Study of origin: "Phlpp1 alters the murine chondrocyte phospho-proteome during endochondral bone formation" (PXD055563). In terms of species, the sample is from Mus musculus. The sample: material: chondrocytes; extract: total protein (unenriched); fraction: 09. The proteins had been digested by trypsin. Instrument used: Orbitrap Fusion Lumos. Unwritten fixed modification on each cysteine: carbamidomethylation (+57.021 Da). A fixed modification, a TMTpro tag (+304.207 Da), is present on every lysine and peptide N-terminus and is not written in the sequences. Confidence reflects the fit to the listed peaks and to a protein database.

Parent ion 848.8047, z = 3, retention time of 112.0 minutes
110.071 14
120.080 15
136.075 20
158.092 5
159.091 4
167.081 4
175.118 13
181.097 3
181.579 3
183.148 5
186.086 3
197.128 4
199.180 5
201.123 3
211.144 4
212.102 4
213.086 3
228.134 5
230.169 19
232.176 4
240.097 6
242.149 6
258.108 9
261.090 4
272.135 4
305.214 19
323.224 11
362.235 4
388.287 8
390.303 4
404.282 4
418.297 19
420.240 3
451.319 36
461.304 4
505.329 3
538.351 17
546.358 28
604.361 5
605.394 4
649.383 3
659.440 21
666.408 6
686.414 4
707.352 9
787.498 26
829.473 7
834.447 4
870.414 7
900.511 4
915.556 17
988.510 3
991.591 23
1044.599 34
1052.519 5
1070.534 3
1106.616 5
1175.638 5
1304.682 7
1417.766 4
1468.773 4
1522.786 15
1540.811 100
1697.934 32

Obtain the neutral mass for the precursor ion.
2543.392 Da, from (m/z − 1.00728) × 3.

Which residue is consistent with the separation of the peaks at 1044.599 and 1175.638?
The observed gap, 131.039, agrees with the residue mass of methionine (M), 131.040.

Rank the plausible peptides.
LQLQQEMELLNAYQSK
Probability: 99%

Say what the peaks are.
ion	m/z
Imm-Y	136.075
int. NA-CO	158.092
int. NA	186.086
int. LN	228.134
int. QE-H2O	240.097
int. QL	242.149
int. QE	258.108
int. EM	261.090
whole tag	305.214
a_1+	390.303
b_1+	418.297
y_1+	451.319
y_2+	538.351
b_2+	546.358
y_3-NH3+	649.383
b_3+	659.440
y_3+	666.408
b_4+	787.498
y_4+	829.473
y_5+	900.511
b_5+	915.556
b_6+	1044.599
b_7+	1175.638
b_8+	1304.682
b_9+	1417.766

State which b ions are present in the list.
b1, b2, b3, b4, b5, b6, b7, b8 and b9.

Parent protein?
Serine/threonine-protein kinase TAO3 (Taok3, Q8BYC6), residues 800 to 815.

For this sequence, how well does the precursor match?
Expected m/z 848.8044; deviation +0.3 ppm.